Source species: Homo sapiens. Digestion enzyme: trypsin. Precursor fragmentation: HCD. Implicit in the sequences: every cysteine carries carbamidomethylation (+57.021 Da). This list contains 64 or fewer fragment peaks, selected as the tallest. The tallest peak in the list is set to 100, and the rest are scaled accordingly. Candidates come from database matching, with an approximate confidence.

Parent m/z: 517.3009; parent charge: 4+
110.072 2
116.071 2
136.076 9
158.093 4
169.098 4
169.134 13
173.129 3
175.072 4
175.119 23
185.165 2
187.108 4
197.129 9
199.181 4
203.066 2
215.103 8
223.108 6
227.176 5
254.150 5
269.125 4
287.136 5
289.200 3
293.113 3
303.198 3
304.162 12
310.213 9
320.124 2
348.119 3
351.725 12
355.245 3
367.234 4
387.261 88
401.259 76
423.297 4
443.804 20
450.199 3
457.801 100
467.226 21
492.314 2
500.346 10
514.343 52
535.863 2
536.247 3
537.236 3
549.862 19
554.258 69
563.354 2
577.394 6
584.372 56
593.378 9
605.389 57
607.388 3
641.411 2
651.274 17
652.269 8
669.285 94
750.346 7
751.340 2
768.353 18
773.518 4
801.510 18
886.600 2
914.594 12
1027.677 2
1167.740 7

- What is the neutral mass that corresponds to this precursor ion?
  The calculation (m/z − 1.00728) × 4 returns 2065.174 Da.

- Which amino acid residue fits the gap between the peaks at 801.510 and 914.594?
  The gap equals 113.084 and corresponds to leucine or isoleucine (L/I), which has a residue mass of 113.084.

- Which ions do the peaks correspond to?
  y1 +R = 175.119; y2 +E = 304.162; y3 +Y = 467.226; y4 +S = 554.258; y5 +D = 669.285; y6 +V = 768.353; b3 +VVR = 355.245; b5 +LH = 605.389; b5²⁺ = 303.198; b6²⁺ +P = 351.725; b7 +V = 801.510; b7²⁺ = 401.259; b8 +I = 914.594; b8²⁺ = 457.801; b9 +L = 1027.677; b9²⁺ = 514.343; b10²⁺ +A = 549.862; b11²⁺ +S = 593.378; y1-NH3 = 158.093; y2-NH3 = 287.136; y3-NH3 = 450.199; y4-H2O = 536.247; y4-NH3 = 537.236; y5-H2O = 651.274; y6-H2O = 750.346; b11-H2O = 1167.740; b11-H2O²⁺ = 584.372; b12-NH3²⁺ = 641.411; a5 = 577.394; a7 = 773.518; a8 = 886.600; internal-PV-CO = 169.134; internal-DS-CO = 175.072; internal-VD-CO = 187.108; internal-PV = 197.129; internal-IL-CO = 199.181; internal-DS = 203.066; internal-VD = 215.103; internal-IL = 227.176; internal-YE = 293.113; internal-PVI = 310.213; internal-PVIL = 423.297; immonium H = 110.072; immonium Y = 136.076

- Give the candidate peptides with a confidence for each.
  1. VVRLHPVILASIVDSYER - 99%

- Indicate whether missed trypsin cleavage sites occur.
  Count: 1. Location: after R3.

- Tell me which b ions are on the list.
  b3, b5, b6, b7, b8, b9, b10 and b11.